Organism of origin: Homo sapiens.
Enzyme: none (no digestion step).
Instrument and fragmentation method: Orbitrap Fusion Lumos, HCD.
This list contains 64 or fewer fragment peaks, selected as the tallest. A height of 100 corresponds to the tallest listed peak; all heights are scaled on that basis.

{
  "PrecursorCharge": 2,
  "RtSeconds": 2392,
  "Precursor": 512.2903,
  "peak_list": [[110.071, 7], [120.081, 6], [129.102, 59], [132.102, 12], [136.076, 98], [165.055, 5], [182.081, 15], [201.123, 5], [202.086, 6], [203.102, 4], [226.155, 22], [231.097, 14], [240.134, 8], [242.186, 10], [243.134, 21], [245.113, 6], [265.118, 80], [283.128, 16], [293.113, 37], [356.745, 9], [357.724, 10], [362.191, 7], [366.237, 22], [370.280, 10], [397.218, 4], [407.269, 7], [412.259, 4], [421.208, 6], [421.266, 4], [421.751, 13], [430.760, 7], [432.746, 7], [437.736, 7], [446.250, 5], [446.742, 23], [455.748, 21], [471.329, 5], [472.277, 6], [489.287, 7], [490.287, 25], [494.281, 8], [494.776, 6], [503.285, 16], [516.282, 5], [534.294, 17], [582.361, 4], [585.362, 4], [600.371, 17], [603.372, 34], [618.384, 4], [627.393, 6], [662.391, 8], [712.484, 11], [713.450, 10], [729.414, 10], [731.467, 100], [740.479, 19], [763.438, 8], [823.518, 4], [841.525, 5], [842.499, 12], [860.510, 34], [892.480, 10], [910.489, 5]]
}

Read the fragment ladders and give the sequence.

The 2+ precursor ion, m/z 512.2903, has neutral mass 1022.566 Da.

Starting from water plus a proton (19.018), the y series reads from the C-terminus:
y1 132.102: +113.084 = L/I
y3 362.191: +230.089 = possibly E + T, or M + V (order not shown)
y4 490.287: +128.096 = K
y5 603.372: +113.085 = L/I
y6 731.467: +128.095 = K
y7 860.510: +129.043 = E
Step from the last y ion to MH+: 163.06 = Y

b series, N-terminal end first, starting from the mass of a proton (1.007):
b2 293.113: +292.106 = possibly E + Y (order not shown)
b3 421.208: +128.095 = K
b4 534.294: +113.086 = L/I
b5 662.391: +128.097 = K
b6 763.438: +101.047 = T
b7 892.480: +129.042 = E
MH+ minus water minus the last b ion: 113.08 = L/I

The matched sequence, YEKLKTEL, has a theoretical mass of 1022.565 Da. These steps cannot tell L from I.

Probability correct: 99%
Fragment matches: 132.102 (y1) | 136.076 (imm. Y) | 203.102 (int(TE-CO)) | 231.097 (int(TE)) | 242.186 (int(KL)) | 243.134 (y2-H2O) | 265.118 (a2) | 293.113 (b2) | 357.724 (y6-NH3^2) | 362.191 (y3) | 366.237 (y6^2) | 370.280 (int(KLK)) | 421.208 (b3) | 421.751 (y7-H2O^2) | 430.760 (y7^2) | 437.736 (b7-H2O^2) | 446.742 (b7^2) | 471.329 (int(KLKT)) | 472.277 (y4-H2O) | 490.287 (y4) | 503.285 (prec-H2O^2) | 516.282 (b4-H2O) | 534.294 (b4) | 585.362 (y5-H2O) | 603.372 (y5) | 662.391 (b5) | 713.450 (y6-H2O) | 731.467 (y6) | 763.438 (b6) | 842.499 (y7-H2O) | 860.510 (y7) | 892.480 (b7)